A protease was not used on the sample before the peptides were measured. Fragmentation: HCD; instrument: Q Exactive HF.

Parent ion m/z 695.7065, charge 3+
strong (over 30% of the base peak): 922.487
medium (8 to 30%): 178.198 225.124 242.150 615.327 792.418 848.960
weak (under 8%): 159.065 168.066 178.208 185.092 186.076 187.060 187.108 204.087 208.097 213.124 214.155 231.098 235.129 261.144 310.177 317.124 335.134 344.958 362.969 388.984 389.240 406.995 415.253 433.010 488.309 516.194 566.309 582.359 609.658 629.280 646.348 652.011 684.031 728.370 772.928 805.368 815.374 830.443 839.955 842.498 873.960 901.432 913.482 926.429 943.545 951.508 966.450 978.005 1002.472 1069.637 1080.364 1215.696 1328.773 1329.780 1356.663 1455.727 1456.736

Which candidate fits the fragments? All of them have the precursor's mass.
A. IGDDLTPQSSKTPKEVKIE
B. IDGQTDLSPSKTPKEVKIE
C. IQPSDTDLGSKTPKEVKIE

Which one? C, IQPSDTDLGSKTPKEVKIE. b and y ions that find a matching peak: 5 for A, 5 for B and 12 for C.

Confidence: near certain, 99%
Peak labels: y2 = 261.144; y3 = 389.240; y4 = 488.309; y7 = 842.498; y8 = 943.545; y11 = 1215.696; y12 = 1328.773; y14 2+ = 772.928; y15 2+ = 830.443; y16 2+ = 873.960; y17 2+ = 922.487; y17 3+ = 615.327; b2 = 242.150; y17-H2O 2+ = 913.482; y18-NH3 2+ = 978.005; b2-NH3 = 225.124; a2 = 214.155; int(PS) = 185.092; int(PSDTD) = 516.194; int(PKEVK) = 582.359; int(PSDTDL) = 629.280; y12 M+1 = 1329.780